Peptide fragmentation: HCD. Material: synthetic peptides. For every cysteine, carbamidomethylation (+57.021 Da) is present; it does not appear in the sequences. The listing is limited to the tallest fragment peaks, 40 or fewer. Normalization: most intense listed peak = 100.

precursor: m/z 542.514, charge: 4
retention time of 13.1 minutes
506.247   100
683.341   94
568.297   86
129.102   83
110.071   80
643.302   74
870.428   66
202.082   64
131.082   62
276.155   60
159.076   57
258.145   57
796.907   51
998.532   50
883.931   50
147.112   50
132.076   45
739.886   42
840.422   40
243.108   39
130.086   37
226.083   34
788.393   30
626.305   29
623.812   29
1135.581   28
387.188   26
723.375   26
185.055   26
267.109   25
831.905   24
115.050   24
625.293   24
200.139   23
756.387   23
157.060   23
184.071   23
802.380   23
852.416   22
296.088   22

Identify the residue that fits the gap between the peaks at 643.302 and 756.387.
Between the peaks lies a gap of 113.085, matching leucine or isoleucine (L/I), for which the residue mass is 113.084.

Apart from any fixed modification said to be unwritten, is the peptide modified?
No, none to report.

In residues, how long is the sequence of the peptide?
19 amino acid residues.

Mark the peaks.
506.25 y4, 683.34 y11(2+), 568.30 y9(2+), 129.10 y1-H2O, 110.07 H immonium, 643.30 y5, 870.43 y7, 202.08 int SN, 131.08 a2, 276.16 y2, 159.08 b2, 258.15 y2-H2O, 796.91 y13(2+), 998.53 y8, 883.93 y15(2+), 147.11 y1, 739.89 y12(2+), 840.42 y14(2+), 243.11 int NQ, 130.09 y1-NH3, 788.39 y13-NH3(2+), 623.81 y10-H2O(2+), 1135.58 y9, 387.19 y3-H2O, 267.11 int EH, 831.91 y14-NH3(2+), 625.29 y5-H2O, 756.39 y6, 184.07 int SN-H2O, 802.38 b8, 852.42 y7-H2O

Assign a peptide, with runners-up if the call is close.
ASNQSSNLTEHKNIHTEEK
ID confidence: 0.99

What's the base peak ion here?
m/z 506.247 is assigned as y4, that is, the last 4 residues (TEEK), charge 1+.